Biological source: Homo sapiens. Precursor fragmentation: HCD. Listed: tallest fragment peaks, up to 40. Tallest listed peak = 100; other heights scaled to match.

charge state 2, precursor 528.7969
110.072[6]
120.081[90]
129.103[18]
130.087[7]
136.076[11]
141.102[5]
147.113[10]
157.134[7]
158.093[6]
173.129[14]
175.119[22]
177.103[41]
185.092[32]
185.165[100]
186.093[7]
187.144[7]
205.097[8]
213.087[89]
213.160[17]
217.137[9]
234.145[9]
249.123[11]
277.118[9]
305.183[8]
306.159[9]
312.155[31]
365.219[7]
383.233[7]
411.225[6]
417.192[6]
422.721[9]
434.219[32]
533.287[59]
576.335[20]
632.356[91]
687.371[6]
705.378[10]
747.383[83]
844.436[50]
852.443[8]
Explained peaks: {"175.119": "y1", "306.159": "y2", "434.219": "y3", "533.287": "y4", "632.356": "y5", "747.383": "y6", "844.436": "y7", "422.721": "y7(2+)", "213.160": "b2", "158.093": "y1-17", "417.192": "y3-17", "185.165": "a2", "185.092": "internal PD-28", "213.087": "internal PD", "312.155": "internal PDV", "411.225": "internal PDVV", "186.093": "internal PD-28+i"}
Best hit: VIPDVVQMR
Chance of being right: 0.99
Other possibilities: none in contention
Calculated mass: 1055.5798 Da | Explained intensity: 66% | Source protein: F-box-like/WD repeat-containing protein TBL1Y (TBL1Y, Q9BQ87) | Organism: Homo sapiens | Residues whose order the peaks leave open: V1-I2